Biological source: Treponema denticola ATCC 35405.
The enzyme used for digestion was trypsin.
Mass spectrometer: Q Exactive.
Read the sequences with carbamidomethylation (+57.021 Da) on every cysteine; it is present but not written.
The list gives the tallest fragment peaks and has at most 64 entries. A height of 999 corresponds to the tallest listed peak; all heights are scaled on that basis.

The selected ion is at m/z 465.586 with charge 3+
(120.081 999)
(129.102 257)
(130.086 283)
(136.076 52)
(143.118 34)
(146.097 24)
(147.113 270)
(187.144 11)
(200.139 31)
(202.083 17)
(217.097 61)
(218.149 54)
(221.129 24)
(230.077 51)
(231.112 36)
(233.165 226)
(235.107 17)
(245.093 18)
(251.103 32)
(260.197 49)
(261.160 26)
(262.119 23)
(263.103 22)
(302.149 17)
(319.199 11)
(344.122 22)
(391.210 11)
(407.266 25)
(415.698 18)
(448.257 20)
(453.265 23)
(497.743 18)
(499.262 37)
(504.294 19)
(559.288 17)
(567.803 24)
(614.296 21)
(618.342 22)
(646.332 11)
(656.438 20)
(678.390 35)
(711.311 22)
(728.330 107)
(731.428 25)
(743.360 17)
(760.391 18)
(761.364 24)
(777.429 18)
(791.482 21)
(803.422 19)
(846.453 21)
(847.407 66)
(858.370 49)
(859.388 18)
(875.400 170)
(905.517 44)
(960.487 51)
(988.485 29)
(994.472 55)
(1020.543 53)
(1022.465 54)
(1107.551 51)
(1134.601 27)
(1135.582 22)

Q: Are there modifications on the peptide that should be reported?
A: None.

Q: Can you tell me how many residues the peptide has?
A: Length: 11 residues.

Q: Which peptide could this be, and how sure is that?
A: LFNDNIRDFIK
How sure: 99%
Alternative assignments: none close

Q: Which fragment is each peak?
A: imm. F = 120.08 | y1-NH3 = 130.09 | y1 = 147.11 | y1-H2O = 129.10 | a2 = 233.17 | y8 = 1020.54 | int(ND) = 230.08 | a8 = 960.49 | y2 = 260.20 | y7 = 905.52 | int(DNIR) = 499.26 | y5 = 678.39 | b8 = 988.49 | y9 = 1134.60 | b2 = 261.16 | y3 = 407.27 | y9++ = 567.80 | int(FN) = 262.12 | y7++ = 453.27 | int(DF) = 263.10 | int(NDN) = 344.12 | y6 = 791.48 | int(ND-CO) = 202.08 | y9-NH3++ = 559.29 | int(DF-CO) = 235.11

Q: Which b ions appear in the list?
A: b2 and b8.

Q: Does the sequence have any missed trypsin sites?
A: Missed cleavage count: 1; located after R7.

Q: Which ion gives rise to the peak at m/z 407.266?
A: mz=407.266; ion=y3; description=the last 3 residues (FIK), charge 1+